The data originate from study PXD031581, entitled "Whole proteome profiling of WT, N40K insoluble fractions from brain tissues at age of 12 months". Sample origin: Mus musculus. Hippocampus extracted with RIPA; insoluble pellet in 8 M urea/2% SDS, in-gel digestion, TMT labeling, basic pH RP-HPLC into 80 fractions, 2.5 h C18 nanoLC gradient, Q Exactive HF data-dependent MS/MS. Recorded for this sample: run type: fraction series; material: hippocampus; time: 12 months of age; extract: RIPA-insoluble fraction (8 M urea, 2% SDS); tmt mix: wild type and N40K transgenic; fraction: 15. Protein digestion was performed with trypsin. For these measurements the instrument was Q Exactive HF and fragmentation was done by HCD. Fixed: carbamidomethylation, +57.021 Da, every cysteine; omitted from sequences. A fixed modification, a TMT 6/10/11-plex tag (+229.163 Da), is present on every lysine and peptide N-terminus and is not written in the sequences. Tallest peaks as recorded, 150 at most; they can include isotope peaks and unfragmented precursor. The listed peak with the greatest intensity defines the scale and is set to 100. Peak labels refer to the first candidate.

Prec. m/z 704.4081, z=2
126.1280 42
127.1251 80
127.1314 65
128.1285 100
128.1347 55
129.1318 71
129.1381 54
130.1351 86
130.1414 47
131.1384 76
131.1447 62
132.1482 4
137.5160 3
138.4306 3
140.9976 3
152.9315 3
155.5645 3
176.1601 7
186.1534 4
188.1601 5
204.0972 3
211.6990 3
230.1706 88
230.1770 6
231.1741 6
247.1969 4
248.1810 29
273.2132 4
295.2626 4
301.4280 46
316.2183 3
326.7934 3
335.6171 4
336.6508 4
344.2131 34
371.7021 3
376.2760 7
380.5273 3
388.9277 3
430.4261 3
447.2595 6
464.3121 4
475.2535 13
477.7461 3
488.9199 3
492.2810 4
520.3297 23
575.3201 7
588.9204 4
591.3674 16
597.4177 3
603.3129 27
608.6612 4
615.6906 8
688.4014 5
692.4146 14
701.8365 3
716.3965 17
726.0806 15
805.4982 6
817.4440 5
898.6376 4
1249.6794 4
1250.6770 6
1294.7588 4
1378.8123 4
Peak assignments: 376.28 -> y1, 520.33 -> y3, 591.37 -> y4, 692.41 -> y5, 805.50 -> y6, 344.21 -> b1, 475.25 -> b2, 603.31 -> b3, 716.40 -> b4, 817.44 -> b5, 316.22 -> a1, 447.26 -> a2, 575.32 -> a3, 688.40 -> a4, 230.17 -> cleaved tag, 126.13 -> tag reporter, 127.13 -> tag reporter, 127.13 -> tag reporter, 128.13 -> tag reporter, 128.13 -> tag reporter, 129.13 -> tag reporter, 129.14 -> tag reporter, 130.14 -> tag reporter, 130.14 -> tag reporter, 131.14 -> tag reporter, 131.14 -> tag reporter, 132.15 -> tag reporter iso1, 231.17 -> cleaved tag iso1
Suggested sequence: NMQLTAGSK
Confidence: high
Elemental formula: C54[13C]8H108N14[15N]2O18S | Calculated monoisotopic mass: 1406.7957 Da | Precursor error: +4.2 ppm | Matched intensity: 82% | Cleavages seen: 7 of 8 | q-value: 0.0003 | Protein match: Pre-mRNA-splicing factor SPF27 (Bcas2, Q9D287) | Position in protein: 169-177 | Protein's organism: Mus musculus | Measured neutral mass: 1406.802 Da